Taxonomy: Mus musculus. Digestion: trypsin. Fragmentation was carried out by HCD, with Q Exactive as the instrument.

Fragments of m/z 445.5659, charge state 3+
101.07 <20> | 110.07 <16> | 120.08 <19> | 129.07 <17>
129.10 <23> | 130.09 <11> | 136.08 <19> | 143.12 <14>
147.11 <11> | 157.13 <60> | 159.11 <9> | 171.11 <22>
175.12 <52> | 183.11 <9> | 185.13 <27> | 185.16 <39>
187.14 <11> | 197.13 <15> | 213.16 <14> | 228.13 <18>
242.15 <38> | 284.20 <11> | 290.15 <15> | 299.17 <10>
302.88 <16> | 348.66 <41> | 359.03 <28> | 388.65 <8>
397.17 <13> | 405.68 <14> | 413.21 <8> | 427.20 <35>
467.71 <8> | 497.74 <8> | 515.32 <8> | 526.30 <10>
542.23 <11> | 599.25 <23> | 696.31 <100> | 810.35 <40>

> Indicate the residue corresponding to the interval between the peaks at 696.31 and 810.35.
Gap of 114.04 observed, consistent with residue mass 114.04 for asparagine (N).

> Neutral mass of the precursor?
1333.676 Da, where the mass equals 3 times (m/z − 1.00728).

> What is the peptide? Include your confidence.
1. GALVAINPGDHDR	firm, 99%

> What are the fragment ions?
696.31  y(6)
157.13  int(AL-CO)
175.12  y(1)
348.66  y(6)(2+)
810.35  y(7)
185.16  int(LV-CO)
242.15  b(3)
427.20  y(3)
185.13  int(AL)
599.25  y(5)
171.11  int(VA)
101.07  a(2)
228.13  int(IN)
129.07  b(2)
110.07  immonium H
290.15  y(2)
405.68  y(7)(2+)
143.12  int(VA-CO)
213.16  int(LV)
397.17  y(7)-NH3(2+)
542.23  y(4)
284.20  int(ALV)
299.17  int(AIN)
497.74  y(9)(2+)

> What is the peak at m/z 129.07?
The ion observed at m/z 129.07 is b(2). It represents the first 2 residues (GA), charge 1+.

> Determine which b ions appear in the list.
b2 and b3.

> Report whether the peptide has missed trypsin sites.
Zero missed sites.

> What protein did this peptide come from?
Thiopurine S-methyltransferase (Tpmt, O55060), residues 148 to 160.